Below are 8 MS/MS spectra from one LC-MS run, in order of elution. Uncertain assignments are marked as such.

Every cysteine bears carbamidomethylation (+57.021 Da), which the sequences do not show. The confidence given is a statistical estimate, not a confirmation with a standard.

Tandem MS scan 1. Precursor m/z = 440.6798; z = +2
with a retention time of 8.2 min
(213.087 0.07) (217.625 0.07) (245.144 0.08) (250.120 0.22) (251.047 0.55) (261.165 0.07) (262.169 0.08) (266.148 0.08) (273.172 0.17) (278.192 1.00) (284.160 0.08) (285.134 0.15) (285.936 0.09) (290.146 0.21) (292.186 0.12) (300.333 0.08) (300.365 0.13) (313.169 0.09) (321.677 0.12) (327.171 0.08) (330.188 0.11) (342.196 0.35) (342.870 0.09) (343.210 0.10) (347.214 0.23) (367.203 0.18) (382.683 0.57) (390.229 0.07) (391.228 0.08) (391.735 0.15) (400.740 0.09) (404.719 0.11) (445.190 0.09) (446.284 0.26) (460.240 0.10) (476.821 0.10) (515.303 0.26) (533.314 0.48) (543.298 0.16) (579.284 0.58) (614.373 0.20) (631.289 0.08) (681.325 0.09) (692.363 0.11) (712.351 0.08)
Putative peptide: SSSSSS(+79.97)PR(+6.02) - weak, 55%; none of these - weak, 45%
Peak labels: 217.625 -> y(4)-H3PO4 2+, 261.165 -> y(2)-NH3, 278.192 -> y(2), 347.214 -> y(3)-H3PO4, 445.190 -> y(3)

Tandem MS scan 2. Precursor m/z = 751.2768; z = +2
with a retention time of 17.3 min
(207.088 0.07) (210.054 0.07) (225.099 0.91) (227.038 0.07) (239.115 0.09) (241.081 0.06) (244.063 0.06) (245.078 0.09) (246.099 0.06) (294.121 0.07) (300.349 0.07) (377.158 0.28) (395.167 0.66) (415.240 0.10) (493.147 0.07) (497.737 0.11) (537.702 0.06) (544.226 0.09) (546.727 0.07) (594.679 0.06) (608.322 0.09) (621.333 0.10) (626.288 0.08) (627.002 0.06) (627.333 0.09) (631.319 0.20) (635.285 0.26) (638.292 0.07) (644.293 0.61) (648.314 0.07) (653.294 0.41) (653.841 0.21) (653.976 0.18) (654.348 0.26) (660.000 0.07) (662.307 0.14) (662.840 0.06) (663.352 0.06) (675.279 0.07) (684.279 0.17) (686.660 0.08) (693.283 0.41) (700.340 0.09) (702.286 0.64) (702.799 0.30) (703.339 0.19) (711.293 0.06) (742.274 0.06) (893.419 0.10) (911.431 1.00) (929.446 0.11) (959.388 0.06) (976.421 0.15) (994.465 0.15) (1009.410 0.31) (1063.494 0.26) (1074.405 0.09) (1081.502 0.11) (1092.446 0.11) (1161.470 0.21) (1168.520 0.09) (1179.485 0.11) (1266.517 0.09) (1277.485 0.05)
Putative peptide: HSST(+79.97)PNS(+79.97)SEFSR(+6.02) - strong, 90%; HSST(+79.97)PNSS(+79.97)EFSR(+6.02) - very weak, 5%
Chemical formula: C48[13C]6H84N18O28P2
Theoretical neutral mass: 1500.5379 Da
Bond coverage: 4 of 11
Protein: Protein SREK1IP1 (SREK1IP1, Q8N9Q2)
Peak labels, assuming the first: 207.088 -> b(2)-H2O, 225.099 -> b(2), 294.121 -> b(3)-H2O, 395.167 -> b(4)-H3PO4, 415.240 -> y(3), 493.147 -> b(4), 546.727 -> y(9)-H3PO4 2+, 631.319 -> y(5), 700.340 -> y(6)-H3PO4, 702.286 -> parent-H3PO4 2+, 742.274 -> parent-H2O 2+, 911.431 -> y(8)-H3PO4, 1009.410 -> y(8), 1092.446 -> y(9)-H3PO4, 1179.485 -> y(10)-H3PO4, 1266.517 -> y(11)-H3PO4

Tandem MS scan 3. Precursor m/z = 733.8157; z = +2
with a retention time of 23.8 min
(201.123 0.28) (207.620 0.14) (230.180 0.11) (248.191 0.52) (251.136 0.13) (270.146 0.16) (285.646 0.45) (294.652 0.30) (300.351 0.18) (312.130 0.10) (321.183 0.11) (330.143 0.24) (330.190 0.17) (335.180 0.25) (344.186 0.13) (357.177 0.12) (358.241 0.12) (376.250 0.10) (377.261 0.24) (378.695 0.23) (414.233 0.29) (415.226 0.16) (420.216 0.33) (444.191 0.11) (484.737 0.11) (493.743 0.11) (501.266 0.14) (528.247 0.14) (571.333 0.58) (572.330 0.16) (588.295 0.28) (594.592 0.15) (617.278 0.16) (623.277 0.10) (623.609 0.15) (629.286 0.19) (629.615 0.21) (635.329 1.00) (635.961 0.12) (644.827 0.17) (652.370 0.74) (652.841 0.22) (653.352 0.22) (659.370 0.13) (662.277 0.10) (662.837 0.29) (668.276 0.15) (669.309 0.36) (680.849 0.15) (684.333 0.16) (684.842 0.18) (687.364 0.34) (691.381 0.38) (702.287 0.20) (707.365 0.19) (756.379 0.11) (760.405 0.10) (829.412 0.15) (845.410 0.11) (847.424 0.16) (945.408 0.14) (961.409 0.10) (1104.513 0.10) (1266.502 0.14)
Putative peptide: VTSSM(+15.99)SS(+79.97)PSMQPK(+4.03) - moderate, 75%; VTSSM(+15.99)S(+79.97)SPSMQPK(+4.03) - very weak, 10%; none of these - very weak, 15%
Protein: Liprin-alpha-1 (PPFIA1, Q13136)
Peak labels, assuming the first: 201.123 -> b(2), 230.180 -> y(2)-H2O, 248.191 -> y(2), 270.146 -> b(3)-H2O, 357.177 -> b(4)-H2O, 358.241 -> y(3)-H2O, 376.250 -> y(3), 691.381 -> y(6), 760.405 -> y(7)-H3PO4, 847.424 -> y(8)-H3PO4, 945.408 -> y(8), 1266.502 -> y(11)

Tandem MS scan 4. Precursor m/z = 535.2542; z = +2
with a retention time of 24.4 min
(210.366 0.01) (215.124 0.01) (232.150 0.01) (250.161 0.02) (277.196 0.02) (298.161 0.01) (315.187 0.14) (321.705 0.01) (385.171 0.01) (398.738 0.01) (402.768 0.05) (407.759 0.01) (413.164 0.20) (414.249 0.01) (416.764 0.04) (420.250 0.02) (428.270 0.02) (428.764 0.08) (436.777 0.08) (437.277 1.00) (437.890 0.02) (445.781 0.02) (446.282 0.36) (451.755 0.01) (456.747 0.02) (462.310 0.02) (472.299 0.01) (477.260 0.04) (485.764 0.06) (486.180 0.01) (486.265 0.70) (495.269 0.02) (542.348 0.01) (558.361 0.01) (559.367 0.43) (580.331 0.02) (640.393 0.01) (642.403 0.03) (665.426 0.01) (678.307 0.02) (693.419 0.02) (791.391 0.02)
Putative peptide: S(+79.97)R(+6.02)T(+79.97)PPAIR(+6.02) - very strong, 99%
Chemical formula: C26[13C]12H70N14O17P2
Theoretical neutral mass: 1068.4921 Da
Bond coverage: 3 of 7
Protein: Serine/arginine repetitive matrix protein 2 (SRRM2, Q9UQ35)
Peak labels: 232.150 -> b(2)-H3PO4, 277.196 -> y(2)-NH3, 321.705 -> y(6)-H3PO4 2+, 402.768 -> y(7)-H3PO4 2+, 413.164 -> b(3)-H3PO4, 451.755 -> y(7) 2+, 462.310 -> y(4), 486.265 -> parent-H3PO4 2+, 542.348 -> y(5)-NH3, 559.367 -> y(5), 642.403 -> y(6)-H3PO4, 678.307 -> b(6)-H3PO4, 791.391 -> b(7)-H3PO4

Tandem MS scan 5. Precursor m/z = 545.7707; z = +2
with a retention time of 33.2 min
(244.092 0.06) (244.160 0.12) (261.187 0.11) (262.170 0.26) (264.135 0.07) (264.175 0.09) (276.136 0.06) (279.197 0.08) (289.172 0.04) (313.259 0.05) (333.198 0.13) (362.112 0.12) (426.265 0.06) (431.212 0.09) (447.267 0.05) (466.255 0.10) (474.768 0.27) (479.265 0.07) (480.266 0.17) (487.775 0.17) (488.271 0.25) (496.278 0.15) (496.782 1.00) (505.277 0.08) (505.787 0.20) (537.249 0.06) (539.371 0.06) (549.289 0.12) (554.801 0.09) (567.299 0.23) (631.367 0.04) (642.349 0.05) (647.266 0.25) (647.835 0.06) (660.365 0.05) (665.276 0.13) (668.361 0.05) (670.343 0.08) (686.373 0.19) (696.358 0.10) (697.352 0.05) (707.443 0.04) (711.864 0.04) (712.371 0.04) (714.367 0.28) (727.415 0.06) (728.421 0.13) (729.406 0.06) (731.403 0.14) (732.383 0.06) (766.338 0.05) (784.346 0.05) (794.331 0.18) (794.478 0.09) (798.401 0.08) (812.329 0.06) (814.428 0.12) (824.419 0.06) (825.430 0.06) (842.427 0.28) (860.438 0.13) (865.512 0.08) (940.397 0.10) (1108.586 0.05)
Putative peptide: R(+6.02)TS(+79.97)FSFQK(+4.03) - strong, 95%
Chemical formula: C39[13C]6H66[2H]4N13O16P
Theoretical neutral mass: 1089.5253 Da
Bond coverage: 5 of 7
Protein: Target of rapamycin complex 2 subunit MAPKAP1 (MAPKAP1, Q9BPZ7)
Peak labels: 261.187 -> y(2)-H2O, 262.170 -> y(2)-NH3, 264.175 -> b(2), 276.136 -> internal-FQ, 279.197 -> y(2), 333.198 -> b(3)-H3PO4, 426.265 -> y(3), 480.266 -> b(4)-H3PO4, 496.782 -> parent-H3PO4 2+, 537.249 -> parent-NH3 2+, 567.299 -> b(5)-H3PO4, 642.349 -> y(5)-H2O, 647.266 -> b(5)-H2O, 660.365 -> y(5), 665.276 -> b(5), 714.367 -> b(6)-H3PO4, 794.331 -> b(6)-H2O, 842.427 -> b(7)-H3PO4, 940.397 -> b(7)

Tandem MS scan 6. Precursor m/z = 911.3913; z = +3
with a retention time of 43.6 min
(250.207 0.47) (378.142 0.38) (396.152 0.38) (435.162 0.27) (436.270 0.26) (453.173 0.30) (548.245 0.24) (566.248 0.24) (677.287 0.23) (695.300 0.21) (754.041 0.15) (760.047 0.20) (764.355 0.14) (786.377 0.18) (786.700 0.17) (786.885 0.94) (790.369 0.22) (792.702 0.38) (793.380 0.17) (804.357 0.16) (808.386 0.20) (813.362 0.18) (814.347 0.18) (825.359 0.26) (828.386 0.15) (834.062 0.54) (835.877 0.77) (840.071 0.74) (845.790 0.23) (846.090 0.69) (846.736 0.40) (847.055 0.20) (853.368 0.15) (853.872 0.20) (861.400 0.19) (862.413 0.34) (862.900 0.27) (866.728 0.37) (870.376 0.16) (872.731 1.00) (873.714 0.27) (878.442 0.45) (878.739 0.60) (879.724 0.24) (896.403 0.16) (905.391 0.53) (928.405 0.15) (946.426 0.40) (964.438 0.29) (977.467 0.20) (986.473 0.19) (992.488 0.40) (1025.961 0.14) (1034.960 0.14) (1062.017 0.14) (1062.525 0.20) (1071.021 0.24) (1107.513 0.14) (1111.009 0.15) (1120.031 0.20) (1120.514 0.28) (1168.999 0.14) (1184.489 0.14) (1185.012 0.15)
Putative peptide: EEHGIELSS(+79.97)PR(+6.02)HS(+79.97)DNPSEEGEVK(+4.03) - very strong, 98%
Chemical formula: C99[13C]6H162[2H]4N32O49P2
Theoretical neutral mass: 2731.1409 Da
Bond coverage: 11 of 22
Protein: Chromodomain-helicase-DNA-binding protein 2 (CHD2, O14647)
Peak labels: 250.207 -> y(2), 378.142 -> b(3)-H2O, 396.152 -> b(3), 435.162 -> b(4)-H2O, 436.270 -> y(4), 453.173 -> b(4), 548.245 -> b(5)-H2O, 677.287 -> b(6)-H2O, 695.300 -> b(6), 764.355 -> y(7)-NH3, 786.885 -> y(14)-H3PO4 2+, 790.369 -> b(7)-H2O, 808.386 -> b(7), 825.359 -> y(21) 3+, 835.877 -> y(14) 2+, 878.442 -> y(8), 905.391 -> parent-H2O 3+, 964.438 -> b(9)-H3PO4, 992.488 -> y(9), 1034.960 -> y(18)-H3PO4 2+, 1107.513 -> y(10), 1168.999 -> y(20) 2+

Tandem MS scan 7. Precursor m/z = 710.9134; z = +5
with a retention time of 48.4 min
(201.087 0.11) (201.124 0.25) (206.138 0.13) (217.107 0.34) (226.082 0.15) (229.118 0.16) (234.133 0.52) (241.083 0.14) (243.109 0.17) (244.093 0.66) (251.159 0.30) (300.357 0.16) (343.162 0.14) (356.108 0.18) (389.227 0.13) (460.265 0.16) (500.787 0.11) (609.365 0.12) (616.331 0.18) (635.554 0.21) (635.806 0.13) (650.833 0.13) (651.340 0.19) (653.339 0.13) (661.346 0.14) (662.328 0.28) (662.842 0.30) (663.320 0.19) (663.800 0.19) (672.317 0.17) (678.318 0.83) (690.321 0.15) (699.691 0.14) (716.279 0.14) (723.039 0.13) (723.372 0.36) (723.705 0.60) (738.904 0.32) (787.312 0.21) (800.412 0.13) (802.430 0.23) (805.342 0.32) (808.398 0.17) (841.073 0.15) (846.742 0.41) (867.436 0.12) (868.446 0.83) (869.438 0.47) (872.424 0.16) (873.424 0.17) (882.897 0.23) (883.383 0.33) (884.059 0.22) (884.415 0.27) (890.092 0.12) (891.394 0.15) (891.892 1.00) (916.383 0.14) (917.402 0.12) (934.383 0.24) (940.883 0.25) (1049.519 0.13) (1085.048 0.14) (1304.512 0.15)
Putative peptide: NQVEEDAEDS(+79.97)GEADDEEK(+4.03)PEIHK(+4.03)PGQNSFSK(+4.03) - moderate, 75%; none of these - very weak, 25%
Peak labels: 226.082 -> b(2)-NH3, 243.109 -> b(2), 500.787 -> y(9) 2+, 661.346 -> y(17) 3+, 699.691 -> y(18) 3+, 723.372 -> y(19) 3+, 723.705 -> y(19) 3+ 13C, 738.904 -> y(13) 2+, 868.446 -> y(8)

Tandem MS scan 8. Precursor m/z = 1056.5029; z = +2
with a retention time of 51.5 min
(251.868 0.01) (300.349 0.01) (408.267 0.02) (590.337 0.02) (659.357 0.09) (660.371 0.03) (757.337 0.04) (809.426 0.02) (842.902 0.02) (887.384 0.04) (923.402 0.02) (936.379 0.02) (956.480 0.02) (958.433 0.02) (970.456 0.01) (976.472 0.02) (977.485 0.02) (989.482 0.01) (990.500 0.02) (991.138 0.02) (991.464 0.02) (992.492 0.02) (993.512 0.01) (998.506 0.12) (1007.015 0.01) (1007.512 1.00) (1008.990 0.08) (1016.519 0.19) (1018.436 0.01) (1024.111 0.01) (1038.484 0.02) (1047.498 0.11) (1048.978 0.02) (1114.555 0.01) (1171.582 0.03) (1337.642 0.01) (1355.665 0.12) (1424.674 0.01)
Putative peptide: GQLER(+6.02)S(+79.97)PSGSAFGSQENLR(+6.02) - strong, 90%
Chemical formula: C71[13C]12H135N28O34P
Theoretical neutral mass: 2110.9836 Da
Bond coverage: 8 of 18
Protein: Isoform 2 of Dedicator of cytokinesis protein 7 (DOCK7, Q96N67-2)
Peak labels: 408.267 -> y(3), 590.337 -> b(5), 659.357 -> b(6)-H3PO4, 757.337 -> b(6), 809.426 -> y(7), 842.902 -> y(15) 2+, 923.402 -> b(8)-H2O, 956.480 -> y(8), 1007.512 -> parent-H3PO4 2+, 1047.498 -> parent-H2O 2+, 1114.555 -> y(10), 1171.582 -> y(11), 1337.642 -> y(13)-H2O, 1355.665 -> y(13), 1424.674 -> y(14)-H3PO4

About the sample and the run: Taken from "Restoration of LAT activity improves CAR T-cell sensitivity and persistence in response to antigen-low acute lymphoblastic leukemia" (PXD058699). The origin of the sample is Homo sapiens. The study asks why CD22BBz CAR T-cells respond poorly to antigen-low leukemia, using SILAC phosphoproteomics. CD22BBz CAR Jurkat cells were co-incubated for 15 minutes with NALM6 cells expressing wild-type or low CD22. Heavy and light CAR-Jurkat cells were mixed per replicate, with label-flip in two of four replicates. SDS/TCEP lysis, SP3 digestion with Lys-C/trypsin, TiO2 then Fe-NTA phosphopeptide enrichment, high-pH C18 fractionation into 12 concatenated fractions; SILAC (light/medium/heavy) analysed on Q Exactive HF-X. Sample details: strain: Jurkat (CD22BBz CAR clone) co-incubated with NALM6; material: cells; time: 15 min co-incubation; extract: phosphopeptides (TiO2 and Fe-NTA enrichment); fraction: high pH fraction 6. For digestion, trypsin was used. The instrument was Q Exactive HF-X, and the fragmentation method was HCD.